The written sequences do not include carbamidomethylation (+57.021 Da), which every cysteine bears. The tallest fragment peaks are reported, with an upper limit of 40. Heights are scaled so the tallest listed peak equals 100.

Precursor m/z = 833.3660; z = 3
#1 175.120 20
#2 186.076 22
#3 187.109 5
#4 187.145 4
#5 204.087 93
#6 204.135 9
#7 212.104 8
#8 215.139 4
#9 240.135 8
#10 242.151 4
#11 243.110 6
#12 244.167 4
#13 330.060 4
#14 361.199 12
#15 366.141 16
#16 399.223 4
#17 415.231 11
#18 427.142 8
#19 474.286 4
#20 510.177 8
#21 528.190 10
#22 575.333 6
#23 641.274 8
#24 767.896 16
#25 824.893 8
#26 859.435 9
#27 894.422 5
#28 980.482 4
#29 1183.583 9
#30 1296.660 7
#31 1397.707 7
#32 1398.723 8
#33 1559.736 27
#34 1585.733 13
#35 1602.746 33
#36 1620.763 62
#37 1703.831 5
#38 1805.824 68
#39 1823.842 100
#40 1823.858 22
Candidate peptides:
1) ECHTIQNYTLWR plus an N-glycan near 876 Da; its composition is open, taking the precursor as the M+1 isotope peak | fairly high
Neutral mass: 2497.076 Da
Peak labels:
#1 175.120 20 [y1]
#2 186.076 22 [ox HexNAc-H2O]
#3 187.109 5 [unknown]
#4 187.145 4 [int(TI-28)]
#5 204.087 93 [ox HexNAc]
#6 204.135 9 [unknown]
#7 212.104 8 [unknown]
#8 215.139 4 [int(TI)]
#9 240.135 8 [unknown]
#10 242.151 4 [int(IQ)]
#11 243.110 6 [int(QN)]
#12 244.167 4 [unknown]
#13 330.060 4 [unknown]
#14 361.199 12 [y2]
#15 366.141 16 [ox HexHexNAc]
#16 399.223 4 [unknown]
#17 415.231 11 [unknown]
#18 427.142 8 [b3]
#19 474.286 4 [y3]
#20 510.177 8 [b4-18]
#21 528.190 10 [ox Hex2HexNAc]
#22 575.333 6 [y4]
#23 641.274 8 [b5]
#24 767.896 16 [unknown]
#25 824.893 8 [unknown]
#26 859.435 9 [unknown]
#27 894.422 5 [unknown]
#28 980.482 4 [unknown]
#29 1183.583 9 [unknown]
#30 1296.660 7 [unknown]
#31 1397.707 7 [unknown]
#32 1398.723 8 [unknown]
#33 1559.736 27 [unknown]
#34 1585.733 13 [unknown]
#35 1602.746 33 [unknown]
#36 1620.763 62 [Y0]
#37 1703.831 5 [unknown]
#38 1805.824 68 [unknown]
#39 1823.842 100 [Y1]
#40 1823.858 22 [unknown]

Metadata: Sample source (organism): Mus musculus. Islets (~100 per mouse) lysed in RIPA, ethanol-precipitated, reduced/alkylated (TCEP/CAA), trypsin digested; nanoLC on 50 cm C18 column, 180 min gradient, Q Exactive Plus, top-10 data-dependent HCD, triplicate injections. Experimental condition: strain: NOD; material: pancreatic islets. The protease here was trypsin. These are deconvoluted peaks, so an ion of higher charge, the precursor included, can appear at its 1+ m/z.